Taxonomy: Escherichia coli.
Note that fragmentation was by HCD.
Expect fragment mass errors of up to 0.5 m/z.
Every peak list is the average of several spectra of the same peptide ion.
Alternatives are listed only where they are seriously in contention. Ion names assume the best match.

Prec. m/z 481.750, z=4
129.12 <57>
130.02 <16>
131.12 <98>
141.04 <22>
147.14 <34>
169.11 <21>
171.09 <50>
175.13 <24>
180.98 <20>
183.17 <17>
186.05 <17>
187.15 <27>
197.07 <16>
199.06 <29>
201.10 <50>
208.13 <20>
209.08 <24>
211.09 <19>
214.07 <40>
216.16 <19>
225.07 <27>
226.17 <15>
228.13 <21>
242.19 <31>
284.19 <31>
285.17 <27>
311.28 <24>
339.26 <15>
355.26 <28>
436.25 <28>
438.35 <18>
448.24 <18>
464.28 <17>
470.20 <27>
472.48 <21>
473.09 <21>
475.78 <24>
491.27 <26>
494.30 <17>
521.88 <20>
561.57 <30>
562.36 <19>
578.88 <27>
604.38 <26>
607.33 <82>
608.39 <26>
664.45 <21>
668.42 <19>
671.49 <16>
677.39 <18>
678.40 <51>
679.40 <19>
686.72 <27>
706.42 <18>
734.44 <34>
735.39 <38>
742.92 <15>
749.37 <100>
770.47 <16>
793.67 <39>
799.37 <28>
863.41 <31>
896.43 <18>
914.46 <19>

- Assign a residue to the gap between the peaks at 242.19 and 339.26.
  Gap: 97.07 | Match: proline (P) | Residue mass: 97.05

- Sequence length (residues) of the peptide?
  A total of 17 residues.

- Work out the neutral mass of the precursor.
  1922.971 Da, where the mass equals 4 times (m/z − 1.00728).

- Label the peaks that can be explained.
  147.14 y1 +K
284.19 y2 +H
355.26 y3 +A
470.20 y4 +D
799.37 y7 +SEI
914.46 y8 +D
521.88 y9++ +K
578.88 y10++ +N
742.92 y13++ +INT
793.67 y14++ +T
242.19 b2 +LQ
339.26 b3 +P
671.49 b12++
129.12 y1-H2O
214.07 a2
311.28 a3

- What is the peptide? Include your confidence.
  #1 LQPTINTNKDSEIDAHK (confidence 99%)

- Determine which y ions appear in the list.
  y1, y2, y3, y4, y7, y8, y9, y10, y13 and y14.

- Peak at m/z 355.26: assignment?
  m/z 355.26: y3, the last 3 residues (AHK), charge 1+.